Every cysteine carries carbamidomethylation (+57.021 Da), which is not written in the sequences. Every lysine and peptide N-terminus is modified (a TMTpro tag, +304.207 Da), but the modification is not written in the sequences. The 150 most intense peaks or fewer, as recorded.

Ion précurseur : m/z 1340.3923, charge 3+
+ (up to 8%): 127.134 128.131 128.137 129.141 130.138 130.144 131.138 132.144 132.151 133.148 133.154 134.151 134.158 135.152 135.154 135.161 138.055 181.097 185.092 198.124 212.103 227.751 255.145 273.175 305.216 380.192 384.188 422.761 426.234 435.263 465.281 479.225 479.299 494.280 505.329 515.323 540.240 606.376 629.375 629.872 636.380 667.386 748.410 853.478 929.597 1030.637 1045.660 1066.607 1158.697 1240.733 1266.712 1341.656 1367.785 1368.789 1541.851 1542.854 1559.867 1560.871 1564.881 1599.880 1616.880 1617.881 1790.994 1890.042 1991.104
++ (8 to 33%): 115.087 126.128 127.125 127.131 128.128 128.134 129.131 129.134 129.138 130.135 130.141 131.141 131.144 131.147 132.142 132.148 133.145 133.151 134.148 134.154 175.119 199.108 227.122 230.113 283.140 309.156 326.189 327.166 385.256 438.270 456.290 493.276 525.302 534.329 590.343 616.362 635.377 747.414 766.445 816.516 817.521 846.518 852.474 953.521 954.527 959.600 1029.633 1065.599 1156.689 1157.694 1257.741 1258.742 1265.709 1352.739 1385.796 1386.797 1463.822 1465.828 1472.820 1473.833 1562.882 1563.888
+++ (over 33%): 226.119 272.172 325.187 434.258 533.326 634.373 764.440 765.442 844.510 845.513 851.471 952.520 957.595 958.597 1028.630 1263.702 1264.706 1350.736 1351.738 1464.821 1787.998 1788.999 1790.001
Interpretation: EVTPILAQTQSSGPQTSTTPQVLSPTITSPPNALPR
Match probability: 99%
PTMs: only the fixed ones; Elemental formula: C169[13C]7H293N45[15N]2O59; Calculated monoisotopic mass: 4018.1547 Da; Error: +0.1 ppm; Protein match: Cell division cycle protein 27 homolog (CDC27, P30260); Position in protein: 341-376; Neutral mass: 4018.155 Da
Ions assigned:
y1 175.119
y2 272.172
y3 385.256
y4 456.290
y6 667.386
y7 764.440
y8 851.471
y9 952.520
y10 1065.599
y12 1263.702
y13 1350.736
y14 1463.822
y15 1562.882
y17 1787.998
b1 434.258
b2 533.326
b3 634.373
b5 844.510
b6 957.595
b7 1028.630
b8 1156.689
b9 1257.741
b10 1385.796
b11 1472.820
b12 1559.867
b13 1616.880
y2-NH3 255.145
y7-NH3 747.414
b3-H2O 616.362
b10-H2O 1367.785
b12-H2O 1541.851
a2 505.329
a3 606.376
a5 816.516
a6 929.597
TP-H2O internal 181.097
SP internal 185.092
PQ-CO internal 198.124
TP internal 199.108
PN internal 212.103
PQ internal 226.119
QT internal 230.113
GPQ internal 283.140
PPN internal 309.156
PQV internal 325.187
PQT internal 327.166
PPNA internal 380.192
GPQT internal 384.188
TPQV internal 426.234
PQVL internal 438.270
PPNAL internal 493.276
PQVLS internal 525.302
whole tag 305.216
tag reporter 126.128
tag reporter 127.125
tag reporter 127.131
tag reporter 127.134
tag reporter 128.128
tag reporter 128.131
tag reporter 128.134
tag reporter 128.137
tag reporter 129.131
tag reporter 129.134
tag reporter 129.138
tag reporter 129.141
tag reporter 130.135
tag reporter 130.138
tag reporter 130.141
tag reporter 130.144
tag reporter 131.138
tag reporter 131.141
tag reporter 131.144
tag reporter 131.147
tag reporter 132.142
tag reporter 132.144
tag reporter 132.148
tag reporter 132.151
tag reporter 133.145
tag reporter 133.148
tag reporter 133.151
tag reporter 133.154
tag reporter 134.148
tag reporter 134.151
tag reporter 134.154
tag reporter 134.158
tag reporter 135.152
tag reporter 135.154
tag reporter 135.161
PQ internal M+1 227.122
y2 M+1 273.175
PQV internal M+1 326.189
b1 M+1 435.263
PPNAL internal M+1 494.280
b2 M+1 534.329
b3 M+1 635.377
b3 M+2 636.380
y7 M+1 765.442
y7 M+2 766.445
a5 M+1 817.521
b5 M+1 845.513
b5 M+2 846.518
y8 M+1 852.474
y8 M+2 853.478
y9 M+1 953.521
y9 M+2 954.527
b6 M+1 958.597
b6 M+2 959.600
b7 M+1 1029.633
b7 M+2 1030.637
y10 M+1 1066.607
b8 M+1 1157.694
b8 M+2 1158.697
b9 M+1 1258.742
y12 M+1 1264.706
y12 M+2 1265.709
y12 M+3 1266.712
y13 M+1 1351.738
y13 M+2 1352.739
b10-H2O M+1 1368.789
b10 M+1 1386.797
y14 M+1 1464.821
y14 M+2 1465.828
b11 M+1 1473.833
b12-H2O M+1 1542.854
b12 M+1 1560.871
y15 M+1 1563.888
y15 M+2 1564.881
b13 M+1 1617.881
y17 M+1 1788.999
y17 M+2 1790.001
y17 M+3 1790.994

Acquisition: The sample originates from Homo sapiens. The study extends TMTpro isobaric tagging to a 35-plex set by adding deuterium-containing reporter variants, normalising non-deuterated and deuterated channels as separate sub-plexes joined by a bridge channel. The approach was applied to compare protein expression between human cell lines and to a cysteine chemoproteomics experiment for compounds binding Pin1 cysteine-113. Recorded for this sample: material: cells. Digestion: trypsin. Fragmentation | HCD.